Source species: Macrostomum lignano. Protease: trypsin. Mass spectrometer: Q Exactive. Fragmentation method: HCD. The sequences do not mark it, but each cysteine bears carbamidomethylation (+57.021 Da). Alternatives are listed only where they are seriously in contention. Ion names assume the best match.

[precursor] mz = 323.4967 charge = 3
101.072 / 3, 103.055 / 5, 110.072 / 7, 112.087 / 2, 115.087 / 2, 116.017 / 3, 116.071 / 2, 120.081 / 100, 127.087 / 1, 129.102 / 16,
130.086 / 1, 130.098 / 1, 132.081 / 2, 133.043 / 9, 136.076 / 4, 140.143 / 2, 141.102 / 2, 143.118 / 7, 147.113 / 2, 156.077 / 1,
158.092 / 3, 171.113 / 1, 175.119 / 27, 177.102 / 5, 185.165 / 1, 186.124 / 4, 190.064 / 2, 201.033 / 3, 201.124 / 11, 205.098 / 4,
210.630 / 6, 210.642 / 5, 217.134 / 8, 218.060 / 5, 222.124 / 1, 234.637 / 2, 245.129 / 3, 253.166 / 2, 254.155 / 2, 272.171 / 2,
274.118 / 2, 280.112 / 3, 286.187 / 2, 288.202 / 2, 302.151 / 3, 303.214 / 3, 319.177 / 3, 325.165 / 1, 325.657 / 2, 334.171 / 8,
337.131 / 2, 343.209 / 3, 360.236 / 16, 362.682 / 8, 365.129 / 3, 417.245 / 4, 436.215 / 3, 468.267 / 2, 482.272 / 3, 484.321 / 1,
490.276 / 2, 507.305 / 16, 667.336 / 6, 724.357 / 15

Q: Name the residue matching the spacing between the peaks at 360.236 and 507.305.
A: That is a gap of 147.069, so it matches phenylalanine (F) (residue mass 147.068).

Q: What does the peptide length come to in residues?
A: A total of 8 residues.

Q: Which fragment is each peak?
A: imm. F = 120.08 | y1 = 175.12 | y4 = 507.31 | y3 = 360.24 | y6 = 724.36 | imm. C(cam) = 133.04 | a2 = 217.13 | y6++ = 362.68 | y5++ = 334.17 | y5 = 667.34 | int. FG-CO = 177.10 | int. GC = 218.06 | int. FG = 205.10 | int. GK = 186.12 | int. FGC = 365.13 | y7++ = 436.22 | y1-NH3 = 158.09 | y3-NH3 = 343.21 | y2 = 303.21 | b2 = 245.13 | b3 = 302.15 | y5-NH3++ = 325.66 | imm. R-NH3 = 112.09 | int. GC-CO = 190.06 | y2-NH3 = 286.19 | y4-NH3 = 490.28 | y4++ = 254.16

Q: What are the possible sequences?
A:
1) PFGCFGKR, probability 0.99

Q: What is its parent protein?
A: Glutamic acid-rich protein (A0A1I8JDE6), residues 2 to 9 (other genes whose proteins hold it: 10).

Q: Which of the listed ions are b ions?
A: b2 and b3.

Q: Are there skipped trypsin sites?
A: n = 1; after K7.

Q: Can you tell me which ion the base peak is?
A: The ion at m/z 120.081 is imm. F, corresponding to the immonium ion of phenylalanine.